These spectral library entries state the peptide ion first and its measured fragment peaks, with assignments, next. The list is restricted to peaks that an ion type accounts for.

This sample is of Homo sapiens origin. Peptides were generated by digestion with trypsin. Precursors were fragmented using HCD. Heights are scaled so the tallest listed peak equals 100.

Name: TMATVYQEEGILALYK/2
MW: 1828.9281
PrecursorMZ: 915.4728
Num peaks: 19
147.1132 8 y(1)
233.0960 29 b(2)
304.1331 22 b(3)
310.1761 30 y(2)
387.1693 13 b(4)-H2O
405.1820 12 b(4)
423.2621 24 y(3)
486.2354 48 b(5)-H2O
494.2955 19 y(4)
504.2483 26 b(5)
607.3874 20 y(5)
667.3099 8 b(6)
777.4877 10 y(7)
795.3752 9 b(7)
1035.5779 29 y(9)
1163.6239 34 y(10)
1326.6975 100 y(11)
1425.7679 22 y(12)
1526.8082 9 y(13)
Confidence: very strong, 99%

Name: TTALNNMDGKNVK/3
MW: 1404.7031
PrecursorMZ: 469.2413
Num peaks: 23
104.0530 20 imm M
129.1021 90 y(1)-H2O
130.0861 100 y(1)-NH3
147.1127 28 y(1)
157.1333 45 int. AL-CO
175.1075 62 a(2)
185.0917 37 b(2)-H2O
185.1280 21 int. AL
203.1024 28 b(2)
228.1340 15 int. LN
256.1288 14 b(3)-H2O
453.2276 12 y(8) 2+
501.7366 16 y(9)-NH3 2+
510.2495 49 y(9) 2+
545.3395 26 y(5)
558.2783 11 y(10)-NH3 2+
566.7919 40 y(10) 2+
593.7984 13 y(11)-NH3 2+
602.3100 55 y(11) 2+
660.3661 41 y(6)
791.4081 22 y(7)
905.4497 21 y(8)
1019.4922 26 y(9)
Confidence: very strong, 99%

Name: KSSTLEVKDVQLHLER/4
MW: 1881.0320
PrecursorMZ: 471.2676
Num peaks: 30
175.1187 53 y(1)
187.1439 20 int. TL-CO
215.1387 16 int. TL
243.1336 16 int. LE
277.6553 41 y(4) 2+
304.1610 25 y(2)
379.8829 18 y(9) 3+
412.9062 37 y(10) 3+
417.2446 88 y(3)
447.7612 25 y(7) 2+
467.0078 100 precursor-NH3 4+
467.2585 80 precursor-NH3 4+ 13C
493.6143 20 y(12) 3+
505.2742 65 y(8) 2+
527.2979 25 y(13) 3+
554.3035 96 y(4)
556.3077 38 y(14) 3+
569.3214 96 y(9) 2+
585.3184 71 y(15) 3+
618.8552 57 y(10) 2+
629.3124 21 b(6)-NH3
646.3397 27 b(6)
667.3875 53 y(5)
674.3705 31 y(11)-H2O 2+
683.3749 33 y(11) 2+
739.9180 31 y(12) 2+
790.4420 19 y(13) 2+
795.4452 42 y(6)
894.5153 22 y(7)
1009.5394 47 y(8)
Confidence: very strong, 99%

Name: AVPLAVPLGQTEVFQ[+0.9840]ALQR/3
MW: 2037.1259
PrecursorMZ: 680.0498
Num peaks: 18
143.1177 16 a(2)
175.1182 24 y(1)
183.1484 26 int. PL-CO
211.1439 26 int. PL
282.1799 44 int. PLA
381.2485 39 b(4)
396.2234 22 int. PLGQ
416.2600 14 y(3)
452.2860 23 b(5)
487.2982 39 y(4)
591.3848 14 int. PLAVPL
616.3415 46 y(5)
744.4016 25 y(13) 2+
763.4072 100 y(6)
862.4767 54 y(7)
991.5260 23 y(8)
1092.5748 26 y(9)
1487.7870 21 y(13)
Confidence: very strong, 99%

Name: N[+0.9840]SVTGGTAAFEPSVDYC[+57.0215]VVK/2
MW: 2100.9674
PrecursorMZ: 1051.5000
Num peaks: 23
385.1705 5 b(4)-H2O
505.2800 5 y(4)
600.2598 21 b(7)-H2O
618.2770 6 b(7)
668.3442 13 y(5)
671.2973 22 b(8)-H2O
689.3084 5 b(8)
742.3458 18 b(9)-H2O
760.3458 11 b(9)
783.3709 12 y(6)
889.4078 5 b(10)-H2O
907.4257 6 b(10)
1018.4498 4 b(11)-H2O
1036.4579 4 b(11)
1066.5244 100 y(9)
1177.5521 6 y(10)-H2O
1195.5737 43 y(10)
1342.6394 49 y(11)
1413.6772 37 y(12)
1484.7280 20 y(13)
1585.7479 6 y(14)
1642.7911 10 y(15)
1699.7760 10 y(16)
Confidence: strong, 90%